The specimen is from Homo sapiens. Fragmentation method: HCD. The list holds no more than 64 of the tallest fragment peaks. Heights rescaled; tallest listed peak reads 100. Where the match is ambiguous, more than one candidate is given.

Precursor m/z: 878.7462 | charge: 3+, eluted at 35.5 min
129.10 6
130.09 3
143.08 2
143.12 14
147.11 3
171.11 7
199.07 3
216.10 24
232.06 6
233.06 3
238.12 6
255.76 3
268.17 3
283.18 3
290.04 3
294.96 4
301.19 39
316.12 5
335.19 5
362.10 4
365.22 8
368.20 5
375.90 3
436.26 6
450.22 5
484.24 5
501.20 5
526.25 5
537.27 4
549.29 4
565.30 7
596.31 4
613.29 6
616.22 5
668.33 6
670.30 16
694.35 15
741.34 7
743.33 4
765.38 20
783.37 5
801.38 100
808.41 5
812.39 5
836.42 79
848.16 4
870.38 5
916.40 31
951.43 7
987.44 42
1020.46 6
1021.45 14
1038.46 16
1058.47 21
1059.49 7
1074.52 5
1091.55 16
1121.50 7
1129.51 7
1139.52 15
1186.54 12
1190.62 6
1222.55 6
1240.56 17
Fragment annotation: 129.10 y1-H2O; 130.09 y1-NH3; 143.08 internal AA; 143.12 internal VA-CO; 147.11 y1; 171.11 internal VA; 268.17 internal APV; 283.18 y3-H2O; 301.19 y3; 316.12 internal EEG; 365.22 b4; 436.26 b5; 484.24 internal PSAVE; 501.20 internal PGSDGS; 526.25 internal PVAEE; 565.30 b6; 613.29 internal PSAVEE; 694.35 b7; 765.38 b8; 783.37 y9-H2O; 801.38 y9; 836.42 b9; 916.40 y10; 987.44 y11; 1058.47 y12; 1091.55 b12; 1129.51 y13; 1186.54 y14; 1190.62 b13
Sequence: PAPVAEEAAPSAVEEGAAADPGSDGSPGK (prob. 0.99)
Chemical formula: C110H172N30O45
Bond coverage: 16 of 28
Taxon: Homo sapiens
Order taken from the database: P1-V4, P10-A12, P21-S26, P27-G28